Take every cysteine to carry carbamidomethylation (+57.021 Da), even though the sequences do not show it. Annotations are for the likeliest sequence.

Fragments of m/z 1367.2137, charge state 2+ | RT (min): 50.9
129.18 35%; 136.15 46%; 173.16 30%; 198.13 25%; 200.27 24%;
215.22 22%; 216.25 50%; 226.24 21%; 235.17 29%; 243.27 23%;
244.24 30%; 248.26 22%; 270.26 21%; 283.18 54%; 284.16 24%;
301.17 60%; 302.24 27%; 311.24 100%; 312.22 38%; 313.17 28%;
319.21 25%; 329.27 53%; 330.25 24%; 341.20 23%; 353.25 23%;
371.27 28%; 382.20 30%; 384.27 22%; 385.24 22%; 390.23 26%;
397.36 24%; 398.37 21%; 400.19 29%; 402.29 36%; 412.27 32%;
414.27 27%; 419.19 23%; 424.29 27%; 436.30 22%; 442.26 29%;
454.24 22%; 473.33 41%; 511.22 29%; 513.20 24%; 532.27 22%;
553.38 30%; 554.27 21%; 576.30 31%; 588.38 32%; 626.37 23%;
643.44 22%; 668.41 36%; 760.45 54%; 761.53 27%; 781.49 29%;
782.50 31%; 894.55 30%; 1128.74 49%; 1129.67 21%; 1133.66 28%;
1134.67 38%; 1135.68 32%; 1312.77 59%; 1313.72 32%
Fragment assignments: 248.26: y2 +TK | 319.21: y3 +A | 390.23: y4 +A | 553.38: y5 +Y | 668.41: y6 +D | 781.49: y7 +L | 894.55: y8 +L | 1128.74: y10 +PH | 1312.77: y12 +PS | 129.18: b2 +GA | 216.25: b3 +S | 329.27: b4 +I | 442.26: b5 +I | 198.13: b3-H2O | 311.24: b4-H2O | 424.29: b5-H2O | 626.37: b7-H2O | 414.27: a5 | 136.15: Imm-Y | 1129.67: y10 iso1 | 1313.72: y12 iso1
Top hit: GASIITTSSIQAYQPSPHLLDYAATK (almost certain)
Modified residues: none | Chemical formula: C122H193N31O40 | Error: +3.9 ppm | Bonds covered: 13 of 25 | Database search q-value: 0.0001

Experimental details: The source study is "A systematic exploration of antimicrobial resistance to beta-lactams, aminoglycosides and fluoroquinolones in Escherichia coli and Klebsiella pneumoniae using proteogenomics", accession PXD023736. The sample under study is from Escherichia coli. Sample details: material: cell pellet; medium: Mueller-Hinton II broth; time: overnight culture. Cleavage enzyme: trypsin. Spectra from Orbitrap Fusion Lumos, fragmentation method HCD. Low-resolution MS/MS; allow 0.5 m/z on fragment masses.